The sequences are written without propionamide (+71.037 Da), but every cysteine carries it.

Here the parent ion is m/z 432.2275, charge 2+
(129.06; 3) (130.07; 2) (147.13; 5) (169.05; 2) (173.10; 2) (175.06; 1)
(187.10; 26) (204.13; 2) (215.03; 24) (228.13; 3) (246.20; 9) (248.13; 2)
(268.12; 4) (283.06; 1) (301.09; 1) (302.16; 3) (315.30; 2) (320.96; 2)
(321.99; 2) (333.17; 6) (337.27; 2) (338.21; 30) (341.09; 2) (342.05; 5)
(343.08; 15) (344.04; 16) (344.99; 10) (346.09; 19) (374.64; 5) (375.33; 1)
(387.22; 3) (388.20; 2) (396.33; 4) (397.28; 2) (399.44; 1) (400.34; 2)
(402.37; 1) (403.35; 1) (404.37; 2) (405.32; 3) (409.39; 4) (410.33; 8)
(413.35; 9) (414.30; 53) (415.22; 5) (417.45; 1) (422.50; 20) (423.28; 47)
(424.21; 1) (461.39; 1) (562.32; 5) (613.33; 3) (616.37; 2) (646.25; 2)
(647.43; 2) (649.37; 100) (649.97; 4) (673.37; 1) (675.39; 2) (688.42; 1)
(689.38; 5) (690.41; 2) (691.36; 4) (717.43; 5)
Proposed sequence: DVSTNVTK
Match confidence: 80%
Lower-ranked matches: something else (confidence 20%)
Neutral mass: 862.440 Da
Labelled peaks: y1-H2O (129.06) | y1 (147.13) | a2 (187.10) | b2 (215.03) | b3 (302.16) | parent-H2O++ (423.28) | y5 (562.32) | y6 (649.37) | a7 (689.38) | b7 (717.43)

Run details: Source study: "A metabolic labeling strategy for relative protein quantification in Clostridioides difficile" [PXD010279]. The biological source of the sample is Clostridioides difficile 630. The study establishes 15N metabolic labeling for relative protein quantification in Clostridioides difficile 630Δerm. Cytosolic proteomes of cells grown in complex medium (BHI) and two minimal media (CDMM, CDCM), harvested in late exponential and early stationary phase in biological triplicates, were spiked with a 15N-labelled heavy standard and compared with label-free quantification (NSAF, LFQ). Conditions of this sample: strain: 630Δerm; material: cells; extract: cytosolic protein fraction; medium: brain heart infusion (BHI) complex medium; time: late exponential phase; internal standard: 15N-labelled cells grown on 15N-CDCM. Protease used: trypsin. Spectra from LTQ Orbitrap Velos, fragmentation method CID. The fragment scans are low resolution (about ±0.5 m/z).